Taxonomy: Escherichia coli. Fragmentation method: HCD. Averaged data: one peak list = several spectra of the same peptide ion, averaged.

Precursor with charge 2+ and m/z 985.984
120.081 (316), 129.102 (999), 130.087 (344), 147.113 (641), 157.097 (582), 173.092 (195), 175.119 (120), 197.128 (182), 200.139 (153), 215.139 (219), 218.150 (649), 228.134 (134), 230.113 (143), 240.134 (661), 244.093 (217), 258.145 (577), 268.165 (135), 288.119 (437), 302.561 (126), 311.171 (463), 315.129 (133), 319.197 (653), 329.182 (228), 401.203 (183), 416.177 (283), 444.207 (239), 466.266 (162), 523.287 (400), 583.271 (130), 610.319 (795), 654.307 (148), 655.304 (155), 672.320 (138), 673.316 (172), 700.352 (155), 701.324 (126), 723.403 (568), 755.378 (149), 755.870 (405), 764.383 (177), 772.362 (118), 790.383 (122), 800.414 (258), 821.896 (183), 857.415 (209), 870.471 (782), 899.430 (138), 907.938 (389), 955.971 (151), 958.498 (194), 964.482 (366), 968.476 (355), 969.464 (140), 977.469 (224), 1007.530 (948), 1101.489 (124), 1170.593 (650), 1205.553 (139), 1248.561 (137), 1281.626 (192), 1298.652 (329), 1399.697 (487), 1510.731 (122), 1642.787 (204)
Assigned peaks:
147.11	y1 +K
218.15	y2 +A
319.20	y3 +T
466.27	y4 +F
523.29	y5 +G
610.32	y6 +S
723.40	y7 +L
870.47	y8 +F
1007.53	y9 +H
1170.59	y10 +Y
1298.65	y11 +Q
1399.70	y12 +T
700.35	y12 2+
764.38	y13 2+ +Q
1642.79	y14 +D
821.90	y14 2+
857.42	y15 2+ +A
907.94	y16 2+ +T
157.10	b1 +(carb)-L
258.15	b2 +T
329.18	b3 +A
444.21	b4 +D
673.32	b6 +QT
1101.49	b9 +QYH
1248.56	b10 +F
130.09	y1-NH3
200.14	y2-H2O
1281.63	y11-NH3
1510.73	y13-NH3
755.38	y13-H2O 2+
755.87	y13-NH3 2+
899.43	y16-NH3 2+
240.13	b2-H2O
311.17	b3-H2O
655.30	b6-H2O
672.32	b11-H2O 2+
129.10	a1
977.47	p-NH3 2+
173.09	int TA
230.11	int QT
244.09	int DQ
288.12	int TAD
315.13	int ADQ
416.18	int TADQ
120.08	F immonium
First choice: (carb)-LTADQTQYHFLSGFTAK
Conf.: high
Other contenders: -
Modified residues: carbamylation on the N-terminus | Elemental formula: C89H131N23O28 | Calculated mass: 1969.9534 Da | Intensity explained: 83% | Bond coverage: 16 of 16 | Taxon: Escherichia coli